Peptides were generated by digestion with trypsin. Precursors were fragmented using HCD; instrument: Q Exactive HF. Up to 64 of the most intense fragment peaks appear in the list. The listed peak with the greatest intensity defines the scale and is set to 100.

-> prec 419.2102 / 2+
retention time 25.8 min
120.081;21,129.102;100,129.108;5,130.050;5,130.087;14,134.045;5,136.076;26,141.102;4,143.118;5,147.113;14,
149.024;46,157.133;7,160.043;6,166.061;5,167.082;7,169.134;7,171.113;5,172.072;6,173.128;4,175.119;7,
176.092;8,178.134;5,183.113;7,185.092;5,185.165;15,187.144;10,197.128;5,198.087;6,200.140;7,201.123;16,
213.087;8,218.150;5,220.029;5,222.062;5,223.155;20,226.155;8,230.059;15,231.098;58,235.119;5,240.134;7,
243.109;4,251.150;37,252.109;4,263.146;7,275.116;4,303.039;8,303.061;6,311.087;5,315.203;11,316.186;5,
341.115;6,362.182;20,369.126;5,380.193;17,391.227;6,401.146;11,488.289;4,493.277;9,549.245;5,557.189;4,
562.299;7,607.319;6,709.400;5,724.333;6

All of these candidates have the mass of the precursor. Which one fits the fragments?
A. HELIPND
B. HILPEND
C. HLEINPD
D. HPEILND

C
Per candidate, the matched b and y ions number 3 for A, 2 for B, 6 for C and 2 for D.

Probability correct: 95%
Explained peaks:
m/z 134.045: y1
m/z 231.098: y2
m/z 251.150: b2
m/z 380.193: b3
m/z 493.277: b4
m/z 607.319: b5
m/z 213.087: y2-H2O
m/z 362.182: b3-H2O
m/z 223.155: a2